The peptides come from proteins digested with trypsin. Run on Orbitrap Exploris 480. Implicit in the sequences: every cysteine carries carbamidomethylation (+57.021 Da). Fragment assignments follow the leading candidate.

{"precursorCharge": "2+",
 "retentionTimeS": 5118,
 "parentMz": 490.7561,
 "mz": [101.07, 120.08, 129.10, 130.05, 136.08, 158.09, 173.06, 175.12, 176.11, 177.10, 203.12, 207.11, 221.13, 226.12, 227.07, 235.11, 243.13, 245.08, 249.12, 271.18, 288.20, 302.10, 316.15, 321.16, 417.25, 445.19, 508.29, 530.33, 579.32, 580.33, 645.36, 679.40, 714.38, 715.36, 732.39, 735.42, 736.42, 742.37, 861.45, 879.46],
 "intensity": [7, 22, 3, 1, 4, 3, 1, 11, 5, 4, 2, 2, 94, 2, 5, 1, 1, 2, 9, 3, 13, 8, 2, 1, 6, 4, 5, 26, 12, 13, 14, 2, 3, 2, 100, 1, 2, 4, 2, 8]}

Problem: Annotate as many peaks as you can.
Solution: 175.12: y1; 288.20: y2; 417.25: y3; 530.33: y4; 645.36: y5; 732.39: y6; 879.46: y7; 249.12: b2; 158.09: y1-17; 271.18: y2-17; 714.38: y6-18; 715.36: y6-17; 861.45: y7-18; 221.13: a2; 207.11: int. FS-28; 235.11: int. FS; 243.13: int. IE; 316.15: int. SDI; 445.19: int. SDIE; 120.08: imm. F

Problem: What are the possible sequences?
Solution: TFSDIELR
Match probability: 99%
Next best: none found